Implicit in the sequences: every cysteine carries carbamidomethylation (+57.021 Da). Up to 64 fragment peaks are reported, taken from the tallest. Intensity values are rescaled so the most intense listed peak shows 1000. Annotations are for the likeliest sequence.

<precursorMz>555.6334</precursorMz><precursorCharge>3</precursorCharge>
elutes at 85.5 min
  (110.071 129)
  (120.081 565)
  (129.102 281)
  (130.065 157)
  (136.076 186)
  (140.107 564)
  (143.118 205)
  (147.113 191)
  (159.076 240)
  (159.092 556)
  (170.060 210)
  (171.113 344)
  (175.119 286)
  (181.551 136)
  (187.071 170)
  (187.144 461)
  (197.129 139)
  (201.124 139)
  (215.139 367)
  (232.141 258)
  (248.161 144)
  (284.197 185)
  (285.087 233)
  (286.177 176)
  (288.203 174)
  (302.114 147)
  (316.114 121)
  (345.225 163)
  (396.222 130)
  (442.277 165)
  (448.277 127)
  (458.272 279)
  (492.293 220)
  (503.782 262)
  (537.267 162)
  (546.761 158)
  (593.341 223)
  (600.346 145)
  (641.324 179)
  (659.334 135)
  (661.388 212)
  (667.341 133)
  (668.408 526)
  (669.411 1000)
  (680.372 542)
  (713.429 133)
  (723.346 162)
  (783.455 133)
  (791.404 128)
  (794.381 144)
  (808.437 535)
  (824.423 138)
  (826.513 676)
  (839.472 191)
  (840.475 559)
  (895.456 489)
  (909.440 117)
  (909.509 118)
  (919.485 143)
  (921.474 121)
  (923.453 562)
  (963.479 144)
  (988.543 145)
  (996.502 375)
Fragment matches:
147.11 → y1
248.16 → y2
448.28 → y4
661.39 → y6
909.51 → y8
503.78 → y9^2+
286.18 → b2
659.33 → b7
129.10 → y1-H2O
396.22 → y7-NH3^2+
988.54 → y9-H2O
641.32 → b7-H2O
120.08 → immonium F
Shortlist: {"TK[+56.0262]STGGAPTFNVTVTK": "40%"}
Neutral mass: 1663.878 Da

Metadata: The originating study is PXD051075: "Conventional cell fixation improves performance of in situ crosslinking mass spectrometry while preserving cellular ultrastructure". The study's record names Escherichia coli and Homo sapiens. The digestion used trypsin. Instrument = Orbitrap Eclipse; fragmentation = HCD.